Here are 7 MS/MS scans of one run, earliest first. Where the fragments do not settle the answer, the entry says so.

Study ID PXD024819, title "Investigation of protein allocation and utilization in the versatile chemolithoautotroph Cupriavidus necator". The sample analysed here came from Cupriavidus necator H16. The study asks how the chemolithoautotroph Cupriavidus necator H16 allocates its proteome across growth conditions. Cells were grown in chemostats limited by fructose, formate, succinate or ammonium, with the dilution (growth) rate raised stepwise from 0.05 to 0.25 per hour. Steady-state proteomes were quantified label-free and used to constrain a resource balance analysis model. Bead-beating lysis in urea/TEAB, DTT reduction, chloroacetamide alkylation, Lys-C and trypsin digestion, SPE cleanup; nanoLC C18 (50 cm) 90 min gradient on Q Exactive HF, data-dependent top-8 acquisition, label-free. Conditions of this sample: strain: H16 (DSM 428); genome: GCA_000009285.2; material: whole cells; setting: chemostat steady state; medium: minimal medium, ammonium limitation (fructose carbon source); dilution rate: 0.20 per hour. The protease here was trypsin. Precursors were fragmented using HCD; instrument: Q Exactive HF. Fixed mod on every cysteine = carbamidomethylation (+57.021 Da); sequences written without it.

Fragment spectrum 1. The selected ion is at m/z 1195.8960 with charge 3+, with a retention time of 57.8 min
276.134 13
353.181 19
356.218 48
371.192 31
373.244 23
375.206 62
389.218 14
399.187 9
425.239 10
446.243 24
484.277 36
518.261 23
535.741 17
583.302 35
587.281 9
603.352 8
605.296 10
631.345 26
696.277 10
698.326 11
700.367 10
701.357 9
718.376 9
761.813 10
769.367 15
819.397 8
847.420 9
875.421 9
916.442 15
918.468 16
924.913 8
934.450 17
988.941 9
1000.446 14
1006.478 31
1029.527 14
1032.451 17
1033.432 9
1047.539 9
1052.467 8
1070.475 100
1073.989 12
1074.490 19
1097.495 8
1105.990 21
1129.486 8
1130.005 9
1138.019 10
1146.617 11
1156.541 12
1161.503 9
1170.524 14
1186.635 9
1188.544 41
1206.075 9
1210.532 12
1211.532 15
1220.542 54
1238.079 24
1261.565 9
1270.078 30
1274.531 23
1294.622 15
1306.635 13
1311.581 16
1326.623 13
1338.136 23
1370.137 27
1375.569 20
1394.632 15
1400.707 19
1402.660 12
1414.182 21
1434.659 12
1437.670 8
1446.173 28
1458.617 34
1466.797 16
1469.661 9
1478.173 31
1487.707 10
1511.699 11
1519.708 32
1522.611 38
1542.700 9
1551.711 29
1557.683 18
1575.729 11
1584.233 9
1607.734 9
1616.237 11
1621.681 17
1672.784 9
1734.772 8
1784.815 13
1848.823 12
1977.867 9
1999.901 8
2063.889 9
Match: IELQFSESLVTQFSGANLVMTGM(diox)PGM(ox)ADHAPMK
Conf.: highly likely, 85%
Modified residues: dioxidation on M23 and oxidation on M26
Calculated monoisotopic mass: 3584.6659 Da
Observed mass: 3584.666 Da
Residues whose order the peaks leave open: I1-L3, T11-Q12, G15-A16, M20-M23, P24-M26, P31-K33
Assigned peaks:
QF internal 276.134
ELQ-H2O internal 353.181
b(3) 356.218
ELQ internal 371.192
y(3) 375.206
LQF internal 389.218
y(4) 446.243
b(4) 484.277
ELQF internal 518.261
y(10)++ 535.741
y(5) 583.302
a(5) 603.352
b(5) 631.345
y(6) 698.326
b(6)-H2O 700.367
b(6)-NH3 701.357
b(6) 718.376
y(14)++ 761.813
y(7) 769.367
b(7) 847.420
b(8)-H2O 916.442
y(17)++ 924.913
b(8) 934.450
y(19)++ 988.941
y(10)-CH4SO 1006.478
b(9)-H2O 1029.527
y(20)++ 1032.451
b(9) 1047.539
y(10)-H2O 1052.467
y(10) 1070.475
y(21)-CH4SO++ 1073.989
y(21)-CH4SO++ iso1 1074.490
y(21)++ 1105.990
b(10) 1146.617
y(22)-NH3++ 1161.503
y(23)-CH4SO++ 1188.544
y(23)-H2O++ 1211.532
y(23)++ 1220.542
y(24)-CH4SO++ 1238.079
y(24)-NH3++ 1261.565
y(24)++ 1270.078
y(25)-CH4SO++ 1294.622
y(25)++ 1326.623
y(26)-CH4SO++ 1338.136
y(26)++ 1370.137
y(27)-CH4SO++ 1402.660
y(27)++ 1434.659
y(28)-CH4SO++ 1446.173
y(14)-CH4SO 1458.617
y(28)-NH3++ 1469.661
y(28)++ 1478.173
y(29)-CH4SO++ 1519.708
y(14) 1522.611
y(29)-H2O++ 1542.700
y(29)++ 1551.711
y(15)-CH4SO 1557.683
y(15) 1621.681
y(16) 1734.772
y(17)-CH4SO 1784.815
y(17) 1848.823
y(20)-CH4SO 1999.901
y(20) 2063.889

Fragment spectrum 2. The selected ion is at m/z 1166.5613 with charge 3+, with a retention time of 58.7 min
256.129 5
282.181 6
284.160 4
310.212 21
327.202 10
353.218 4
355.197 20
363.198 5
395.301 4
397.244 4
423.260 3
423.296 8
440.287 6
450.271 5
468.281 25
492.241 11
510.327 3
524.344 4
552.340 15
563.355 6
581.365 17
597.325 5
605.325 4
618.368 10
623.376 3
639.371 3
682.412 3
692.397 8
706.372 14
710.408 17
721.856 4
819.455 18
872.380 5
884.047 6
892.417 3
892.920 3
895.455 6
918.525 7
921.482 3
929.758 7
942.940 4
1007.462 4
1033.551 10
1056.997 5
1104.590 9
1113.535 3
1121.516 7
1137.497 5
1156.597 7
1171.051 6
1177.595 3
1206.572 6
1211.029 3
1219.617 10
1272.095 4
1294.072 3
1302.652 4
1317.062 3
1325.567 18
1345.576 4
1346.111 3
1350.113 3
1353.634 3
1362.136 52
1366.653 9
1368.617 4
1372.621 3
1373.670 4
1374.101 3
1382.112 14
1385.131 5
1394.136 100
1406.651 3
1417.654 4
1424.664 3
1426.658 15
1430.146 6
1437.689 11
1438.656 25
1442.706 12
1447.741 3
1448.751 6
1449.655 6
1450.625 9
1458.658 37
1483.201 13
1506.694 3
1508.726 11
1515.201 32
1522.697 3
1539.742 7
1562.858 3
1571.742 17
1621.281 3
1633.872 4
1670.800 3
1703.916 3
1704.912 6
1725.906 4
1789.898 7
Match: ASPVLLEPM(ox)MAVEVETPEDYTGTVMGDLSSRR as its M+1 isotope
Conf.: more likely than not, 70%
Competing matches: ASPVLLEPMM(ox)AVEVETPEDYTGTVMGDLSSRR as its M+1 isotope, less likely, 15%
Same sequence; the site is what is uncertain.
Observed mass: 3496.662 Da (M+1 peak)
Assigned peaks (best match):
b(3) 256.129
SPV internal 284.160
PVL internal 310.212
a(4) 327.202
b(4) 355.197
SPVL internal 397.244
PVLL internal 423.296
a(5) 440.287
b(5)-H2O 450.271
b(5) 468.281
PVLLE internal 552.340
b(6)-H2O 563.355
b(6) 581.365
y(5) 618.368
a(7) 682.412
b(7)-H2O 692.397
b(7) 710.408
y(13)++ 721.856
y(16)++ 892.417
y(16)++ iso1 892.920
y(17)++ 942.940
y(18)++ 1007.462
y(19)++ 1056.997
y(30)+++ 1113.535
y(20)++ 1121.516
y(21)++ 1171.051
y(22)++ 1206.572
y(23)++ 1272.095
y(25)-CH4SO++ 1362.136
y(25)-H2O++ 1385.131
y(25)++ 1394.136
y(26)-CH4SO++ 1426.658
y(13) 1442.706
y(26)-H2O++ 1449.655
y(26)++ 1458.658
y(27)-CH4SO++ 1483.201
y(27)-NH3++ 1506.694
y(27)++ 1515.201
y(28)-CH4SO++ 1539.742
y(28)++ 1571.742
y(29)++ 1621.281

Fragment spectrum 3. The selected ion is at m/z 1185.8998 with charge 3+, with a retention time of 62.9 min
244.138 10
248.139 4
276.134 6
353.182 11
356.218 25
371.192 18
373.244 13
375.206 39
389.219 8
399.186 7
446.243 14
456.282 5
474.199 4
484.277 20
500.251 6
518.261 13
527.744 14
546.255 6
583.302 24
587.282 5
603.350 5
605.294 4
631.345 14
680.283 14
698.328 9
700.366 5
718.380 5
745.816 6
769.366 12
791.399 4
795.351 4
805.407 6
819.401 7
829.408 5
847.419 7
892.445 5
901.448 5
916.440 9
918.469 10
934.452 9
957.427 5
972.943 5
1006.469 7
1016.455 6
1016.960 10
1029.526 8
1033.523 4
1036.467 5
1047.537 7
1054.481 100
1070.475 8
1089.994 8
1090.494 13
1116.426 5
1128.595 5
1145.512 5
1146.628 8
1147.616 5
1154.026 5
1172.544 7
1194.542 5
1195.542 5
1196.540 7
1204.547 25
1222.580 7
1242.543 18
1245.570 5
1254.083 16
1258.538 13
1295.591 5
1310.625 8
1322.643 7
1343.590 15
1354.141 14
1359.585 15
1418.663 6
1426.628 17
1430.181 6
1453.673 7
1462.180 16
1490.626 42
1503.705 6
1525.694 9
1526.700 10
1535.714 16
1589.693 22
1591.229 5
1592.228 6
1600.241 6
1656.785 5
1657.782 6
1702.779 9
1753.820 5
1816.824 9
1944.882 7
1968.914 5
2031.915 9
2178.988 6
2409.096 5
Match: IELQFSESLVTQFSGANLVMTGM(ox)PGMADHAPMK as its M+2 isotope
Conf.: about even, 60%
Competing matches: IELQFSESLVTQFSGANLVM(ox)TGMPGMADHAPMK as its M+2 isotope, less likely, 35%
Same sequence; the site is what is uncertain.
Observed mass: 3554.678 Da (M+2 peak)
Assigned peaks (best match):
QF-CO internal 248.139
QF internal 276.134
ELQ-H2O internal 353.182
b(3) 356.218
ELQ internal 371.192
y(3) 375.206
LQF internal 389.219
y(4) 446.243
a(4) 456.282
b(4) 484.277
ELQF internal 518.261
y(10)++ 527.744
y(5) 583.302
a(5) 603.350
b(5) 631.345
y(6) 698.328
b(6)-H2O 700.366
b(6) 718.380
y(14)++ 745.816
y(7) 769.366
y(15)++ 795.351
b(7)-H2O 829.408
b(7) 847.419
b(8)-H2O 916.440
b(8) 934.452
y(9) 957.427
y(19)++ 972.943
y(20)++ 1016.455
y(20)++ iso1 1016.960
b(9)-H2O 1029.526
y(10)-H2O 1036.467
b(9) 1047.537
y(10) 1054.481
y(21)++ 1089.994
y(21)++ iso1 1090.494
b(10)-H2O 1128.595
y(22)-NH3++ 1145.512
y(22)++ 1154.026
y(23)-CH4SO++ 1172.544
y(12)-CH4SO 1194.542
y(23)-H2O++ 1195.542
y(23)++ 1204.547
y(24)-NH3++ 1245.570
y(24)++ 1254.083
y(12) 1258.538
y(13)-CH4SO 1295.591
y(25)++ 1310.625
y(26)++ 1354.141
y(13) 1359.585
y(27)++ 1418.663
y(14)-CH4SO 1426.628
y(28)-CH4SO++ 1430.181
y(28)-NH3++ 1453.673
y(28)++ 1462.180
y(14) 1490.626
y(29)-CH4SO++ 1503.705
y(15)-CH4SO 1525.694
y(29)-H2O++ 1526.700
y(29)++ 1535.714
y(15) 1589.693
y(30)-NH3++ 1591.229
y(16) 1702.779
y(17) 1816.824
y(19) 1944.882
y(20) 2031.915
y(21) 2178.988

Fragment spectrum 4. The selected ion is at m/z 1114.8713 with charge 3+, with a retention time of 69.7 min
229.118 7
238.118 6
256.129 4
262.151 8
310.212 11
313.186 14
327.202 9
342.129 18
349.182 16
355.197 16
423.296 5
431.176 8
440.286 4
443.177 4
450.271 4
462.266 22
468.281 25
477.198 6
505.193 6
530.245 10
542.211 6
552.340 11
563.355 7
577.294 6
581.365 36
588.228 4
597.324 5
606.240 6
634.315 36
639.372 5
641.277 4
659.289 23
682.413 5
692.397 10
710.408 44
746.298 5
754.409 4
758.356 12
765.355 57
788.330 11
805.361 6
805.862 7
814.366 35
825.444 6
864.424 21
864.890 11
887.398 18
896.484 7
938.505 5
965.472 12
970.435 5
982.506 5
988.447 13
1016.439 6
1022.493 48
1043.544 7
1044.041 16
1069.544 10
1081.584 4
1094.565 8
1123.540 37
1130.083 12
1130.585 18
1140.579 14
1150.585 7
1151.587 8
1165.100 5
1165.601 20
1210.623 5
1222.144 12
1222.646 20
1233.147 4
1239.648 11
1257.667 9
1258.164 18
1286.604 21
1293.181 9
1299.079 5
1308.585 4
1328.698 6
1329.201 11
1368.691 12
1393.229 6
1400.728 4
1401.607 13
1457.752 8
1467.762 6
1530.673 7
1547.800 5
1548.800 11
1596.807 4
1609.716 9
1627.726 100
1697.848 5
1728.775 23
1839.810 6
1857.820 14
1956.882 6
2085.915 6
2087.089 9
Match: ASPVLLEPMM(ox)AVEVETPEDYTGTVMGDLSSR as its M+2 isotope
Conf.: more likely than not, 75%
Competing matches: ASPVLLEPM(ox)MAVEVETPEDYTGTVMGDLSSR as its M+2 isotope, less likely, 10%
Same sequence; the site is what is uncertain.
Observed mass: 3341.592 Da (M+2 peak)
Assigned peaks (best match):
VE internal 229.118
b(3)-H2O 238.118
b(3) 256.129
y(2) 262.151
PVL internal 310.212
a(4) 327.202
PED internal 342.129
y(3) 349.182
b(4) 355.197
PVLL internal 423.296
a(5) 440.286
TPED internal 443.177
b(5)-H2O 450.271
y(4) 462.266
b(5) 468.281
PEDY internal 505.193
PVLLE internal 552.340
b(6)-H2O 563.355
y(5) 577.294
b(6) 581.365
PEDYT internal 606.240
y(6) 634.315
a(7) 682.413
b(7)-H2O 692.397
b(7) 710.408
y(7) 765.355
y(15)-H2O++ 805.361
y(15)-H2O++ iso1 805.862
y(15)++ 814.366
y(8) 864.424
y(16)++ 864.890
b(9) 938.505
y(9) 965.472
y(18)-NH3++ 970.435
y(10) 1022.493
y(11) 1123.540
y(12) 1286.604
y(14) 1530.673
b(15)-CH4SO 1548.800
y(15)-H2O 1609.716
y(15) 1627.726
y(16) 1728.775
y(17)-H2O 1839.810
y(17) 1857.820
y(18) 1956.882
y(19) 2085.915

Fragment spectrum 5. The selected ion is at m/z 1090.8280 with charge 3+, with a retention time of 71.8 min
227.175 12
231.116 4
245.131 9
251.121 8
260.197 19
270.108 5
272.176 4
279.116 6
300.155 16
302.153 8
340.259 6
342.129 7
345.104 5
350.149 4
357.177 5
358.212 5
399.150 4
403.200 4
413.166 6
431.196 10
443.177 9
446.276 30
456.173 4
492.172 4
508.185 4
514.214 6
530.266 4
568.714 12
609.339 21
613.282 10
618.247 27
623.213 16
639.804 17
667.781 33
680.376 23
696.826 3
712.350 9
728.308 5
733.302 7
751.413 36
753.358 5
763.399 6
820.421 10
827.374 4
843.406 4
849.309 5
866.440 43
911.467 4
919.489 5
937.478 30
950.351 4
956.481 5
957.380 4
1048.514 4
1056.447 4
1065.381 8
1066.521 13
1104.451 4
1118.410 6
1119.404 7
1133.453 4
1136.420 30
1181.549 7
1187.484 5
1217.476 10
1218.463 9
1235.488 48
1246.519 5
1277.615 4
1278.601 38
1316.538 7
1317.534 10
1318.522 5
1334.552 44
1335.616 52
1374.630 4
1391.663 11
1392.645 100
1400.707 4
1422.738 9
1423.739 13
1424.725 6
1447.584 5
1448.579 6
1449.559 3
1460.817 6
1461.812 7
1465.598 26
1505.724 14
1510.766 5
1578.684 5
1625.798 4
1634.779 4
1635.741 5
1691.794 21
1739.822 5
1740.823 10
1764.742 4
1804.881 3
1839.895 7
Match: MFNDDPETDAVVMIGEIGGPDEAN(deam)AAYWIK as its M+1 isotope
Conf.: highly likely, 90%
Modified residues: deamidation on N24
Calculated monoisotopic mass: 3268.4580 Da
Observed mass: 3269.462 Da (M+1 peak)
Residues whose order the peaks leave open: M1-F2, N3-D4, P6-E7, I29-K30
Assigned peaks:
VM internal 231.116
MI internal 245.131
a(2) 251.121
y(2) 260.197
GPD internal 270.108
b(2) 279.116
IGE internal 300.155
MIG internal 302.153
DPE internal 342.129
NDD internal 345.104
YW internal 350.149
GEIG internal 357.177
GPDE internal 399.150
PDEA internal 413.166
MIGE internal 431.196
DPET internal 443.177
y(3) 446.276
FNDD internal 492.172
b(4) 508.185
PETDA internal 514.214
y(4) 609.339
PETDAV internal 613.282
b(5) 623.213
y(11)++ 639.804
y(5) 680.376
y(13)++ 696.826
y(6) 751.413
b(7) 849.309
y(7) 866.440
y(8) 937.478
b(8) 950.351
y(9)-H2O 1048.514
b(9) 1065.381
y(9) 1066.521
b(10)-H2O 1118.410
b(10)-H2O iso1 1119.404
b(10) 1136.420
y(10) 1181.549
b(11)-H2O 1217.476
b(11)-NH3 1218.463
b(11) 1235.488
y(11) 1278.601
b(12)-H2O 1316.538
b(12)-NH3 1317.534
b(12) 1334.552
y(12) 1335.616
y(13)-H2O 1374.630
y(13) 1392.645
b(13)-H2O 1447.584
b(13)-NH3 1448.579
b(13) 1465.598
y(14) 1505.724
b(14) 1578.684
y(15) 1634.779
y(16) 1691.794
b(16) 1764.742
y(17) 1804.881

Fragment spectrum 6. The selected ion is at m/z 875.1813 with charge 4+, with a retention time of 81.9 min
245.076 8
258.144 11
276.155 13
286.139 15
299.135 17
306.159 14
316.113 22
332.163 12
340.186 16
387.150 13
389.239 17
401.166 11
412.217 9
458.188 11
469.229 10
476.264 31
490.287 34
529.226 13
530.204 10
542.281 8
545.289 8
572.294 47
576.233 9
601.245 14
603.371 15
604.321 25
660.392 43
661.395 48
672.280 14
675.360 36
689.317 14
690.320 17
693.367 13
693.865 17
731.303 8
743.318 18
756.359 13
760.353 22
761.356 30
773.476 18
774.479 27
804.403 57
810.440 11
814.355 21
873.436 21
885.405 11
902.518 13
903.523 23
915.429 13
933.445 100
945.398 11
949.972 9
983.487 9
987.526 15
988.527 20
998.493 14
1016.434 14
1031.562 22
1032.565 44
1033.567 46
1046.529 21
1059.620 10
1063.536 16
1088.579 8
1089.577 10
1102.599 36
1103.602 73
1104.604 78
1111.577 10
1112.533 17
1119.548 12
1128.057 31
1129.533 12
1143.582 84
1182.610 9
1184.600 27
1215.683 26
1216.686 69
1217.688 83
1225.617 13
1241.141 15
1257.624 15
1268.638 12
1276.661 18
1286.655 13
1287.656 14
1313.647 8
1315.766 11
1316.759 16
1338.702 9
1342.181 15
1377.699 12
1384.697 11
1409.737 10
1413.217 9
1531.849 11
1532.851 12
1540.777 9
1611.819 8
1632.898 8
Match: DVADEAAAAMALIENIQREDLNPLEEAQGIMR as its M+1 isotope
Conf.: almost certain, 99%
Modified residues: none
Calculated monoisotopic mass: 3495.6974 Da
Observed mass: 3496.696 Da (M+1 peak)
Residues whose order the peaks leave open: D1-A3, N15-I16, Q17-L21, G29-I30, M31-R32
Assigned peaks:
a(3) 258.144
b(3) 286.139
y(2) 306.159
ADE internal 316.113
PLE internal 340.186
ADEA internal 387.150
b(4) 401.166
EEAQ internal 458.188
PLEE internal 469.229
y(4) 476.264
b(5) 530.204
y(10)++ 572.294
b(6) 601.245
y(5) 604.321
b(7) 672.280
y(6) 675.360
b(8) 743.318
y(7) 804.403
b(9) 814.355
y(8)-H2O 915.429
y(8) 933.445
b(10) 945.398
y(16)++ 949.972
b(11) 1016.434
y(9) 1046.529
y(18)++ 1063.536
y(19)-NH3++ 1119.548
y(19)++ 1128.057
y(10) 1143.582
y(20)++ 1184.600
y(21)++ 1241.141
y(11) 1257.624
y(22)++ 1276.661
y(23)++ 1342.181
y(24)++ 1377.699
y(25)++ 1413.217

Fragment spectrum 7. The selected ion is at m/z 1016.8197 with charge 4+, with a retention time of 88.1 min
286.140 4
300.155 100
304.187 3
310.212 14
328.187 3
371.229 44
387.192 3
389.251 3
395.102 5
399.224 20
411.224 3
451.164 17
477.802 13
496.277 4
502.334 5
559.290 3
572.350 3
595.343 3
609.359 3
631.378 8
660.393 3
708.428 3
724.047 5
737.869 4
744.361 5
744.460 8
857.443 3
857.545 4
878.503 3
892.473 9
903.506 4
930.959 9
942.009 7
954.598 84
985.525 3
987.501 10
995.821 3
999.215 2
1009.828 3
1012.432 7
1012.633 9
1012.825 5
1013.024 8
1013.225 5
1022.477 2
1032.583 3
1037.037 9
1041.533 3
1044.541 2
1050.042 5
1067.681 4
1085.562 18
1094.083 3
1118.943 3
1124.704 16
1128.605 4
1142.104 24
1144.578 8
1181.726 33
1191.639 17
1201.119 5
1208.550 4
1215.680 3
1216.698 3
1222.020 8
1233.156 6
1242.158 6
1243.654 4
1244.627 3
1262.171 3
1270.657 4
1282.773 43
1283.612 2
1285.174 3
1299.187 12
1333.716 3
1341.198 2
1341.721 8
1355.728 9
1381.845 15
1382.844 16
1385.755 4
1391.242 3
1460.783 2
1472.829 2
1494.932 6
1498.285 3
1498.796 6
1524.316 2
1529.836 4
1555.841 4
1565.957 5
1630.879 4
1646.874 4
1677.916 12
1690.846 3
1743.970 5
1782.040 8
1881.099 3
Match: LADVPVIPVLEFHSVDEALHVSEALVTGGLPLLEITLR as its M+2 isotope
Conf.: almost certain, 99%
Modified residues: none
Calculated monoisotopic mass: 4061.2453 Da
Observed mass: 4063.250 Da (M+2 peak)
Residues whose order the peaks leave open: L1-D3, P8-H20, S22-E23, T36-R38
Assigned peaks:
ADV internal 286.140
b(3) 300.155
PVI internal 310.212
a(4) 371.229
y(3) 389.251
b(4) 399.224
DVPV internal 411.224
y(8)++ 477.802
b(5) 496.277
y(4) 502.334
b(6) 595.343
y(5) 631.378
b(7) 708.428
y(6) 744.460
y(7) 857.545
y(8) 954.598
y(9) 1067.681
y(31)+++ 1118.943
y(10) 1124.704
y(11) 1181.726
y(34)+++ 1222.020
y(12) 1282.773
y(13) 1381.845
y(13) iso1 1382.844
b(28)-H2O++ 1460.783
y(14) 1494.932
b(29)++ 1498.285
b(29)++ iso1 1498.796
y(15) 1565.957
y(31)++ 1677.916
y(17) 1782.040
y(18) 1881.099